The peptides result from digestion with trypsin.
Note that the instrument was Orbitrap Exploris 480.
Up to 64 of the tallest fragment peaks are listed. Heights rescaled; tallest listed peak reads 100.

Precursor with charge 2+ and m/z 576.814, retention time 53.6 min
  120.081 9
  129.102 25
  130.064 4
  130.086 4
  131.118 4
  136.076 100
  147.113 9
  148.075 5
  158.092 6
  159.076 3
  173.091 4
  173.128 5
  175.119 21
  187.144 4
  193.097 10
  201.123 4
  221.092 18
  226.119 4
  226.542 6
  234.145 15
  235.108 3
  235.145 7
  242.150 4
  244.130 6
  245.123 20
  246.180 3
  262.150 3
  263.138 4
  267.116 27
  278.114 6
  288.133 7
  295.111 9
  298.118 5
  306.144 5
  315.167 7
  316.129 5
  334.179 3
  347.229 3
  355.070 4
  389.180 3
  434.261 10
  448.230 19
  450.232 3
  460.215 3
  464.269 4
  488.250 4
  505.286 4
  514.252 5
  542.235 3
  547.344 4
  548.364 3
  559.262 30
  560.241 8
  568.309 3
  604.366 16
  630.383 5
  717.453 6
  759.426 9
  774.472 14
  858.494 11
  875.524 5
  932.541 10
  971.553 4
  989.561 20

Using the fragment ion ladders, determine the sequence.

The precursor sits at m/z 576.814 with charge 2+, so the neutral mass is 1151.613 Da.

The y-ion series, read from the C-terminus, with a start of 19.018 (water plus a proton):
y1 147.113: +128.095 = K
y2 234.145: +87.032 = S
y3 347.229: +113.084 = L/I
y4 434.261: +87.032 = S
y5 547.344: +113.083 = L/I
y6 604.366: +57.022 = G
y7 717.453: +113.087 = L/I
y8 774.472: +57.019 = G
y9 875.524: +101.052 = T
y10 932.541: +57.017 = G
y11 989.561: +57.020 = G
From the last y ion up to MH+: 163.06 = Y

Series: b; read from: N-terminus; start: a proton (1.007):
b2 221.092: +220.085 = a mass that would fit G + Y
b3 278.114: +57.022 = G

So the match is YGGTGLGLSISK, and its mass works out to 1151.619 Da. These steps cannot tell L from I.

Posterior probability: 99%
Fragment assignments: y1 147.11; y2 234.15; y3 347.23; y4 434.26; y5 547.34; y6 604.37; y7 717.45; y8 774.47; y9 875.52; y10 932.54; y11 989.56; b2 221.09; b3 278.11; y1-H2O 129.10; y1-NH3 130.09; y9-NH3 858.49; y11-H2O 971.55; a2 193.10; parent-NH3++ 568.31; internal GT 159.08; internal LS-CO 173.13; internal LS 201.12; imm. Y 136.08